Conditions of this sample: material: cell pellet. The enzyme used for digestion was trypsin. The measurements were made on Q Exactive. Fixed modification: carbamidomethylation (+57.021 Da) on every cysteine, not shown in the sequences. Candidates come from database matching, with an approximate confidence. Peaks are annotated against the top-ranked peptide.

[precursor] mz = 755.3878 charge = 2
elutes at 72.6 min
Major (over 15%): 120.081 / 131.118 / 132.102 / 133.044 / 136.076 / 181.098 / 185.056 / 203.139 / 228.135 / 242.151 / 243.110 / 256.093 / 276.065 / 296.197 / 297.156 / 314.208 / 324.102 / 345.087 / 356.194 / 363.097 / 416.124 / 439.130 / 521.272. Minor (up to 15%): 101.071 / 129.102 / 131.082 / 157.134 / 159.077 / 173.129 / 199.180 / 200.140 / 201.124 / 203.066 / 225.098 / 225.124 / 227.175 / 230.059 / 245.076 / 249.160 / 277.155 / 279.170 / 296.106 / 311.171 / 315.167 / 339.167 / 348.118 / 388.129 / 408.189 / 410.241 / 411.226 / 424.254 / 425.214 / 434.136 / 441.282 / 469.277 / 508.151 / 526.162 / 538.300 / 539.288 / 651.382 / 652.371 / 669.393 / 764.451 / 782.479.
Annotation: 132.102: y1 +L, 203.139: y2 +A, 242.151: b2 +LQ, 356.194: b3 +N, 469.277: b4 +L, 669.393: b6 +SL, 782.479: b7 +L, 225.124: b2-17, 339.167: b3-17, 538.300: b5-18, 539.288: b5-17, 651.382: b6-18, 652.371: b6-17, 441.282: a4, 296.197: internal-LSL-18, 297.156: internal-NLS-18, 314.208: internal-LSL, 315.167: internal-NLS, 345.087: internal-CDS-18, 363.097: internal-CDS, 434.136: internal-CDSA, 439.130: internal-YCD, 526.162: internal-YCDS, 101.071: immonium Q, 133.044: immonium C(cam), 136.076: immonium Y
Possible peptides:
#1 LQNLSLLYCDSAL (99%)
Mods: only the fixed ones
Monoisotopic mass: 1508.7545 Da
Precursor error: +4.3 ppm
Measured neutral mass: 1508.761 Da